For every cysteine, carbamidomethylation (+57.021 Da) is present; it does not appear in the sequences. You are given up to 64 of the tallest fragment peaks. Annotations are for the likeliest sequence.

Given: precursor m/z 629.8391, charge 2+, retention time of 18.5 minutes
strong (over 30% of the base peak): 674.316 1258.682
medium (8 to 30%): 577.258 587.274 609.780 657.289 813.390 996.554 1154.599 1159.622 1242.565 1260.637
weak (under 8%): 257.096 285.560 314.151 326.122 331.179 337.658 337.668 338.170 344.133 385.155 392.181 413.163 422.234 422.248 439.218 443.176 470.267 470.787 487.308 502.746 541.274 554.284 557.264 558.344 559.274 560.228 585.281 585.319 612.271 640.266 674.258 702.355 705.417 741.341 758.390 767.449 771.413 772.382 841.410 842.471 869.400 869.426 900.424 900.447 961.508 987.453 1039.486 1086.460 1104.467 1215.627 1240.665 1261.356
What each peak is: 487.308 is y4; 558.344 is y5 +A; 705.417 is y6 +F; 842.471 is y7 +H; 470.267 is y8++ +P; 996.554 is y9 +G; 1159.622 is y10 +Y; 554.284 is b5; 772.382 is b7 +FA; 841.410 is b8-H2O; 1258.682 is precursor
Best hit: VYGPHFASPKR - 0.90
Formula: C59H87N17O14
Theoretical neutral mass: 1257.6618 Da
Share of listed intensity explained: 37%
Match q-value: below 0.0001
Protein: Glutathione S-transferase F9 (GSTF9, O80852)
Protein's organism: Arabidopsis thaliana
Neutral mass: 1257.664 Da

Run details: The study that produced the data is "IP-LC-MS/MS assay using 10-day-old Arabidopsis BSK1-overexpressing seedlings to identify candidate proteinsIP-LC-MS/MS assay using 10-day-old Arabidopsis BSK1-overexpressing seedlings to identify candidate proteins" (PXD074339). The biological material was derived from Arabidopsis thaliana. The sample: material: seedlings; time: 10 days; extract: anti-GFP immunoprecipitation. Cleaved with trypsin. The peptide ions were fragmented by CID; the mass spectrometer was timsTOF Pro.